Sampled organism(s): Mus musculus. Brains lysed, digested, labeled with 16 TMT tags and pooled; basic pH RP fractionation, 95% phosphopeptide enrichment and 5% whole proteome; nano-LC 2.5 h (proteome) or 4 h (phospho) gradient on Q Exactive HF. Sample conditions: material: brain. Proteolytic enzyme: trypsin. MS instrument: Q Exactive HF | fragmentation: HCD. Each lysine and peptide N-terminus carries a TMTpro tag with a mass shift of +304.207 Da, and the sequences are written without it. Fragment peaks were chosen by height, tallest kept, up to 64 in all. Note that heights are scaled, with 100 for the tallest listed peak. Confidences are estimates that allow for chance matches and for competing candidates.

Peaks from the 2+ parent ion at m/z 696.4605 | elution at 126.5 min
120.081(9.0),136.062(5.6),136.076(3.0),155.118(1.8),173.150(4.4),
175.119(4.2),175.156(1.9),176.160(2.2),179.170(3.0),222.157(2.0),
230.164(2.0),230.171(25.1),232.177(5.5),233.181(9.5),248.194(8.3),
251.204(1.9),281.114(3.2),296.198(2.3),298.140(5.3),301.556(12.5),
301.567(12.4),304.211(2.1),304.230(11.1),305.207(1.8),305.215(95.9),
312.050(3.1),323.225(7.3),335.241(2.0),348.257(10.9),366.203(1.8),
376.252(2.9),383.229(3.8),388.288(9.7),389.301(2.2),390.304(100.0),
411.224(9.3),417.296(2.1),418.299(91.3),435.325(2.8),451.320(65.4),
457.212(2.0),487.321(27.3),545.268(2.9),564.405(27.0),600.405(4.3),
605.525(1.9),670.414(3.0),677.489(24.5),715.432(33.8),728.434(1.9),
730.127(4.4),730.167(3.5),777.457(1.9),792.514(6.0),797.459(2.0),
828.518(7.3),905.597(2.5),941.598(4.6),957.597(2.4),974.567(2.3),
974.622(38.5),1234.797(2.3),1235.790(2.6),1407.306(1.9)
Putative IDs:
  IAPEILK 0.40
  LAPEILK 0.40
Leucine and isoleucine cannot be told apart here.
Interpreted peaks for the leading candidate: 298.140 = int. APE, 305.215 = tag ion, 390.304 = a1, 411.224 = int. APEI, 418.299 = b1, 451.320 = y1, 564.405 = y2, 677.489 = y3, 715.432 = b4, 828.518 = b5, 941.598 = b6, 957.597 = y6-NH3, 974.622 = y6